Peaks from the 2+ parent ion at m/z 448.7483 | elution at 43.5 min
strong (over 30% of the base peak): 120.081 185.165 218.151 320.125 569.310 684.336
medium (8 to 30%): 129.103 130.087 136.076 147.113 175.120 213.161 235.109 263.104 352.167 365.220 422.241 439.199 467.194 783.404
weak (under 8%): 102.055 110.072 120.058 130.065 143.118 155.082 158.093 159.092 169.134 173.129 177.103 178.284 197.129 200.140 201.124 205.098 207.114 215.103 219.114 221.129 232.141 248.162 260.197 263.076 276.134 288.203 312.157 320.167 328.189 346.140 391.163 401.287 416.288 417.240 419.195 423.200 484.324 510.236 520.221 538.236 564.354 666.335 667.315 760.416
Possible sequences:
- IVDFGFAK (prob. 50%)
- LVDFGFAK (prob. 50%)
Measured neutral mass: 895.482 Da
Assignments, assuming the first:
immonium F	120.081
y1-H2O	129.103
y1-NH3	130.087
y1	147.113
int(FG-CO)	177.103
a2	185.165
y2-H2O	200.140
y2-NH3	201.124
int(FG)	205.098
b2	213.161
int(VD)	215.103
y2	218.151
int(FA)	219.114
int(DF-CO)	235.109
int(DF)	263.104
int(GFA)	276.134
int(DFG)	320.125
b3	328.189
int(FGF)	352.167
y3	365.220
int(VDFG)	419.195
y4	422.241
int(DFGF)	467.194
y5	569.310
y6-NH3	667.315
y6	684.336
y7	783.404

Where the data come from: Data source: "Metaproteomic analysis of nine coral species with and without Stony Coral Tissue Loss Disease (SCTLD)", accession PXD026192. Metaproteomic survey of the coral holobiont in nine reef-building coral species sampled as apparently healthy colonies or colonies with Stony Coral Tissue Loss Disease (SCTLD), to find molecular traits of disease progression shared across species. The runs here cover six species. The proteins were cleaved with trypsin. The mass spectrometer used for acquisition was Orbitrap Fusion Lumos.